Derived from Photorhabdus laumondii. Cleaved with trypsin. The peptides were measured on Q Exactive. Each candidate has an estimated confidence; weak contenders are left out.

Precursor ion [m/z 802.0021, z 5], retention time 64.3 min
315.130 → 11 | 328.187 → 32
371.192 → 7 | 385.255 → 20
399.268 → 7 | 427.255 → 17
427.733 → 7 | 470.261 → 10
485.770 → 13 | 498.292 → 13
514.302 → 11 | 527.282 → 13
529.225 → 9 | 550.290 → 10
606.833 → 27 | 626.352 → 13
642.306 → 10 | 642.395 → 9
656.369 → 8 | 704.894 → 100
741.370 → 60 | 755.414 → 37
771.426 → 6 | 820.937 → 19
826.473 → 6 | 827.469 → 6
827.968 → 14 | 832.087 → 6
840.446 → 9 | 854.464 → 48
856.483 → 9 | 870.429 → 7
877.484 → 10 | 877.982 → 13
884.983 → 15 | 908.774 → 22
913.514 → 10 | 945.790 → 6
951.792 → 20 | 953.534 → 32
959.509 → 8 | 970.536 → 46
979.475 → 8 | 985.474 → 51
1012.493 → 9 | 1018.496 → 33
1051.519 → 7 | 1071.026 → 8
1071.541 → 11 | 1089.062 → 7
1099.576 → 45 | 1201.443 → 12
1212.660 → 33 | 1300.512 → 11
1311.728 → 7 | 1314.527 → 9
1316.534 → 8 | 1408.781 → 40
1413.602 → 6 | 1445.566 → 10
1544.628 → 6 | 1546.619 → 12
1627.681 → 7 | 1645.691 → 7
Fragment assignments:
385.255: y3 +PLR
514.302: y4 +E
642.395: y5 +K
856.483: y7 +DV
913.514: y8 +G
970.536: y9 +G
485.770: y9^2
1099.576: y10 +E
550.290: y10^2
1212.660: y11 +I
606.833: y11^2
1311.728: y12 +V
656.369: y12^2
1408.781: y13 +P
704.894: y13^2
470.261: y13^3
755.414: y14^2 +T
820.937: y15^2 +M
877.484: y16^2 +L
832.087: y23^3
870.429: y24^3 +D
908.774: y25^3 +D
951.792: y26^3 +E
985.474: y27^3 +T
1018.496: y28^3 +V
1051.519: y29^3 +V
328.187: b3 +LVD
427.255: b4 +V
498.292: b5 +A
626.352: b6 +Q
741.370: b7 +D
854.464: b8 +L
953.534: b9 +V
826.473: a8
315.130: int. AQD
827.469: a8+i
877.982: y16^2+i
Best candidate: LVDVAQDLVVTEDDC[Carbamidomethyl]GTHDGILMTPVIEGGDVKEPLR [confident]
Precursor mass error: +0.8 ppm
Bonds covered: 25 of 36
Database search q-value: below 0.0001
Protein: DNA-directed RNA polymerase subunit beta' (rpoC, Q7N9A3)
Species: Photorhabdus laumondii
Order not shown by the fragments: L1-D3, C15-I21, D31-V32, P35-R37